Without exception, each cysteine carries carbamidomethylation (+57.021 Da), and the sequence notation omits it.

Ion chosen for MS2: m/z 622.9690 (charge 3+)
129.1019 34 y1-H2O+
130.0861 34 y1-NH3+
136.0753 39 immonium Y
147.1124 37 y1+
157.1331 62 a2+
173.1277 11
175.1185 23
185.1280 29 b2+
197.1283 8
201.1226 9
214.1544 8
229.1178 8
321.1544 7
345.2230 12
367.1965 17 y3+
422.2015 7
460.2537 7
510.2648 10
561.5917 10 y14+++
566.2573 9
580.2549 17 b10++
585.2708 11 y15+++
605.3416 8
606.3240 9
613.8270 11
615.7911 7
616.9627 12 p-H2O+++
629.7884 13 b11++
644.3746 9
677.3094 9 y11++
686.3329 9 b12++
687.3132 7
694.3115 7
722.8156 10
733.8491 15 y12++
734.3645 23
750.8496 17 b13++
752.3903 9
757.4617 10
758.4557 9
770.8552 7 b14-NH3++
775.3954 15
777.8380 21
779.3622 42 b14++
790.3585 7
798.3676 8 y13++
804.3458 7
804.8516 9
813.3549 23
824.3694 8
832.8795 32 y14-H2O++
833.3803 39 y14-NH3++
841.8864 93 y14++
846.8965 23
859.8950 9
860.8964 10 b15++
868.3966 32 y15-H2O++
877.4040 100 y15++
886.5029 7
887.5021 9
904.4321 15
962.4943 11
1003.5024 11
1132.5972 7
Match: LASELNHVQEVLEGYK with a calcium ion in place of two protons (+37.947 Da); the site is not settled, good, 90%

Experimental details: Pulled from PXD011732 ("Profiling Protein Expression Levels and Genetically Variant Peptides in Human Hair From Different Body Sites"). In terms of species, the sample is from Homo sapiens. Protein digestion was performed with trypsin. The spectra come from Q Exactive, and fragmentation was by HCD.